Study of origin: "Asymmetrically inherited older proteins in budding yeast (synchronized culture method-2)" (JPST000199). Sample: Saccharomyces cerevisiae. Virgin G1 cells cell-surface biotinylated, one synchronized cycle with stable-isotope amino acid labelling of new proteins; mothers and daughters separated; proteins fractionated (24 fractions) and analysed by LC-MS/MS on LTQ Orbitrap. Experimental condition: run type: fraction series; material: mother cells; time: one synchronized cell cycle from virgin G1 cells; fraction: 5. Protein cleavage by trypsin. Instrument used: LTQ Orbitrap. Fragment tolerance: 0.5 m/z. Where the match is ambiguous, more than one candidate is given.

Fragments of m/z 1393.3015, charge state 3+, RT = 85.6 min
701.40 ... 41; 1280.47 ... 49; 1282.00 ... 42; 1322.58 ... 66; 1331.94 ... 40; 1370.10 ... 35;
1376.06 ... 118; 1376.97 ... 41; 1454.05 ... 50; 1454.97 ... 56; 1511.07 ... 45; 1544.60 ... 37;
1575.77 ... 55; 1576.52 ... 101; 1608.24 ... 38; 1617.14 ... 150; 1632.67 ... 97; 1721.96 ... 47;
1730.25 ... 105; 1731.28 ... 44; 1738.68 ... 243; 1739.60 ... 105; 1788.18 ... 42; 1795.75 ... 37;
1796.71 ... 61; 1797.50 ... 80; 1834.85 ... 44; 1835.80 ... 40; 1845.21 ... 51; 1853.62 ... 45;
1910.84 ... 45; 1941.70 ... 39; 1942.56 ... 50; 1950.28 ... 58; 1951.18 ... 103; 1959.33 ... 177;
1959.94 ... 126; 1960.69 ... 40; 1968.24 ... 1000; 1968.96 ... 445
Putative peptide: VNNSSSNPDISTNSVVHNAMQFTNTNNNTSSTVDINDPK
Confidence: probable
Other contenders: none found
Modifications: none | Precursor mass error: -1.5 ppm | Protein's organism: Saccharomyces cerevisiae | Residues the ladder does not order: V1-N7, P8-D9, S11-V15, H17-F22, T23-N24, T25-V33, N36-D37, P38-K39
Peak assignments:
701.40,y6+
1834.85,y17+
1282.00,y23++
1331.94,y24++
1575.77,y29++
1632.67,y30++
1738.68,y32++
1280.47,b24++
1796.71,b34++
1853.62,b35++
1968.24,b37++
1730.25,b33-H2O++
1959.33,b37-NH3++ or b37-H2O++
1835.80,y17+ isotope